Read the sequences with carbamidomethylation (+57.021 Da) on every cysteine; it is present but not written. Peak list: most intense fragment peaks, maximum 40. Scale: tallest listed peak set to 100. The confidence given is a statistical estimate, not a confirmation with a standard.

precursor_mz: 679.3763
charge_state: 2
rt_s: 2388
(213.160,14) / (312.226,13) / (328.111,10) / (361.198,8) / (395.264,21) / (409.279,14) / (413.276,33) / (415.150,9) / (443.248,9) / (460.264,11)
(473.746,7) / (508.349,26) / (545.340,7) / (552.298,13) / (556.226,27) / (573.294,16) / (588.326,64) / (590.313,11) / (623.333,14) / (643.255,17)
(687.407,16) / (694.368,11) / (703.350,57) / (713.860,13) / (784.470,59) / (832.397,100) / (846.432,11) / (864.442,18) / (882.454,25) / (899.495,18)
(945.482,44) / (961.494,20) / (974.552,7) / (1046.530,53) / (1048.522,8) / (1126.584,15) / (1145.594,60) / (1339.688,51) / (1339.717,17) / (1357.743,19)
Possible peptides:
#1 LVVTLEDGAVWR (99%)
Modified residues: none
Calculated mass: 1356.7402 Da
Precursor mass error: -1.5 ppm
Matched intensity: 57%
Bond coverage: 8 of 11
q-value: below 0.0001
Order not shown by the fragments: L1-V2, G8-A9, W11-R12
Annotation: 213.160 b2; 312.226 b3; 361.198 y2; 395.264 b4-18; 413.276 b4; 443.248 y3-17; 460.264 y3; 508.349 b5-18; 573.294 y10(2+); 588.326 y5; 703.350 y6; 832.397 y7; 945.482 y8; 1046.530 y9; 1145.594 y10; 1357.743 parent

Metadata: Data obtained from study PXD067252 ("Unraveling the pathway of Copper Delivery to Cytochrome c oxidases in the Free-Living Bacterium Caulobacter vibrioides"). The sample derives from Caulobacter vibrioides NA1000. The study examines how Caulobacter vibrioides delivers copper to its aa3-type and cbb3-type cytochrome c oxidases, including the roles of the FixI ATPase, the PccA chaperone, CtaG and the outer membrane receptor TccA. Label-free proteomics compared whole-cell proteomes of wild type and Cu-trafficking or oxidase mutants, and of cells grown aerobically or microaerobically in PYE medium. The sample: strain: NA1000; material: whole cells. Digest: trypsin. Data were collected on timsTOF Pro.